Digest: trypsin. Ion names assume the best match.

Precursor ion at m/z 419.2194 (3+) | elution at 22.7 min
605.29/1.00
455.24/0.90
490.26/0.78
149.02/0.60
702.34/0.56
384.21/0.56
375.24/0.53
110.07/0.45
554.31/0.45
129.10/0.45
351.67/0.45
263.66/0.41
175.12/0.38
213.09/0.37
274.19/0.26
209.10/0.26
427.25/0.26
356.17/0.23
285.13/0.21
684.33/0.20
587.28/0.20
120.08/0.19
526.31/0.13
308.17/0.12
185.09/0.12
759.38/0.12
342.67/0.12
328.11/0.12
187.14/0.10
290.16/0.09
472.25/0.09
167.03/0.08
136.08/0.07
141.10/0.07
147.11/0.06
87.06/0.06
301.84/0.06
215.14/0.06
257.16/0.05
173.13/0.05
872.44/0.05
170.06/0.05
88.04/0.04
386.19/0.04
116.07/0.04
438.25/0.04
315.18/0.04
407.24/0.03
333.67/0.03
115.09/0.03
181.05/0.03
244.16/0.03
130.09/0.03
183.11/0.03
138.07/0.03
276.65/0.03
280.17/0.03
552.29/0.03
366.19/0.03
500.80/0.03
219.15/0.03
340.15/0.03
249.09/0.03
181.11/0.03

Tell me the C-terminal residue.
Arginine, symbol R.

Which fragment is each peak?
y1 = 175.12 | y2 = 274.19 | y3 = 375.24 | y4 = 490.26 | y5 = 605.29 | y6 = 702.34 | y6^2 = 351.67 | y10^3 = 386.19 | b3 = 384.21 | b4 = 455.24 | b5 = 554.31 | y2-NH3 = 257.16 | y4-H2O = 472.25 | y5-H2O = 587.28 | y6-H2O = 684.33 | y6-H2O^2 = 342.67 | b3-H2O = 366.19 | a2 = 219.15 | a4 = 427.25 | a5 = 526.31 | internal HA-CO = 181.11 | internal PD-CO = 185.09 | internal HA = 209.10 | internal PD = 213.09 | internal FH = 285.13 | internal HAV = 308.17 | internal PDD = 328.11 | internal FHA = 356.17 | Imm-D = 88.04 | Imm-H = 110.07 | Imm-F = 120.08

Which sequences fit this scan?
  VFHAVPDDTVR (99%)